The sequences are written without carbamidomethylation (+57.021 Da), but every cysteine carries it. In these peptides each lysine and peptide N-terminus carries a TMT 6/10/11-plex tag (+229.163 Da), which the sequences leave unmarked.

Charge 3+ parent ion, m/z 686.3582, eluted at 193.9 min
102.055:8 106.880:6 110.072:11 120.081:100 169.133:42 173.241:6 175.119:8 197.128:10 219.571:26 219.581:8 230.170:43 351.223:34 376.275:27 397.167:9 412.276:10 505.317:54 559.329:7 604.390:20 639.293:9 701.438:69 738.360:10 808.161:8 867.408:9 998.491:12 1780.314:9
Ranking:
1. S[Phospho]IEVENDFLPVEK, probability 0.99
Modifications: phosphorylation on S1 | Calculated monoisotopic mass: 2056.0535 Da | Matched intensity: 84% | Backbone bonds with an ion: 8 of 12 | Protein match: SH3 domain-containing kinase-binding protein 1 (Sh3kbp1, Q8R550) | Location: 274-286 | Protein's organism: Mus musculus | Residues whose order the peaks leave open: I2-E3, N6-L9
Assigned peaks: 102.055 E immonium; 120.081 F immonium; 169.133 int(PV-CO); 197.128 int(PV); 230.170 intact tag; 351.223 y4 2+; 376.275 y1; 397.167 b1; 412.276 b2-H3PO4; 505.317 y2; 604.390 y3; 639.293 b3; 701.438 y4; 738.360 b4; 867.408 b5; 998.491 b7-H3PO4

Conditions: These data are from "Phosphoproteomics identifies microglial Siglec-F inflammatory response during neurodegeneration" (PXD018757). The specimen is from Mus musculus. Sample details: method: TMT labelled, phosphopeptide enrichment, LC-MS/MS. The peptides come from proteins digested with trypsin. Precursor fragmentation: HCD.